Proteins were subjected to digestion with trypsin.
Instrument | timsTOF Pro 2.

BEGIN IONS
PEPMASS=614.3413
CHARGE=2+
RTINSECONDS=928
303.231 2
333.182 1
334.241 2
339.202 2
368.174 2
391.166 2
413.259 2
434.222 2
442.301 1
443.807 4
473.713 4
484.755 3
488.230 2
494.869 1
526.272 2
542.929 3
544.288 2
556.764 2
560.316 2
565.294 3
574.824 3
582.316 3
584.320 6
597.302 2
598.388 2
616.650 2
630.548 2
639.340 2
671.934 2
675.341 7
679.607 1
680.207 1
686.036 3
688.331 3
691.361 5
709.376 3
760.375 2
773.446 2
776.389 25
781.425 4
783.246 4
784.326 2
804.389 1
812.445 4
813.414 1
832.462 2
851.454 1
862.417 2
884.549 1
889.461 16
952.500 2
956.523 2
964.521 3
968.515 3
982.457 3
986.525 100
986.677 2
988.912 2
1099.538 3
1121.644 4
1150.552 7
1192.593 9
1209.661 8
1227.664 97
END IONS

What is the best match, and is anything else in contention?
1. [Acetyl]-AKPLTDQEKR (prob. 0.98)

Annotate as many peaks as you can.
| m/z | ion |
|---|---|
| 339.202 | b3 |
| 560.316 | y4 |
| 675.341 | y5 |
| 776.389 | y6 |
| 968.515 | y8-H2O |
| 986.525 | y8 |
| 1227.664 | precursor |

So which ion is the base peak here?
m/z 986.525: y8, the last 8 residues (PLTDQEKR), charge 1+.

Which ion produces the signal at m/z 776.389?
The peak at m/z 776.389 is assigned to y6, which represents the last 6 residues (TDQEKR), charge 1+.

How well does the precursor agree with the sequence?
The theoretical m/z is 614.3382, which gives an error of +5.0 ppm.

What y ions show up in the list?
y4, y5, y6 and y8.